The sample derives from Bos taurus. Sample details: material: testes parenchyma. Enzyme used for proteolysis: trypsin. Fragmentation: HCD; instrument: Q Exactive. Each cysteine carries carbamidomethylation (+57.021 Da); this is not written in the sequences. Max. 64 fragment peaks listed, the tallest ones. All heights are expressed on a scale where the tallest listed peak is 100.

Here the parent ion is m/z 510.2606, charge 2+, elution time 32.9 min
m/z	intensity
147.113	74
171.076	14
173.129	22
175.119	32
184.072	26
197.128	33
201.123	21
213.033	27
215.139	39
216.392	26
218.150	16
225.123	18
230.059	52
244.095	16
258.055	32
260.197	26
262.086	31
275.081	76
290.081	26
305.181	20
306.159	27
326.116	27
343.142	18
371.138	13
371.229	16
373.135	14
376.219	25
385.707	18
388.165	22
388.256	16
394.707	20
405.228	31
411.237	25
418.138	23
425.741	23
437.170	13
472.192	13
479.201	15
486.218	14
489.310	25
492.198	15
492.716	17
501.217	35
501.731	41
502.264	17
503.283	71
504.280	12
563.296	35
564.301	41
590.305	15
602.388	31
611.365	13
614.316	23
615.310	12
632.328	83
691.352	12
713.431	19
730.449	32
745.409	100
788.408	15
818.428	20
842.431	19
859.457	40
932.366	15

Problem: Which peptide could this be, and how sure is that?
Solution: CEQLLASAK 0.90

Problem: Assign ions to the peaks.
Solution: 147.113 is y1 | 201.123 is y2-NH3 | 218.150 is y2 | 262.086 is a2 | 290.081 is b2 | 305.181 is y3 | 376.219 is y4 | 418.138 is b3 | 489.310 is y5 | 602.388 is y6 | 730.449 is y7

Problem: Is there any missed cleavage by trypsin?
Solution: No, none.

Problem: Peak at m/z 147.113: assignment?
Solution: Peak at m/z 147.113, assigned y1: the last residue (K), charge 1+.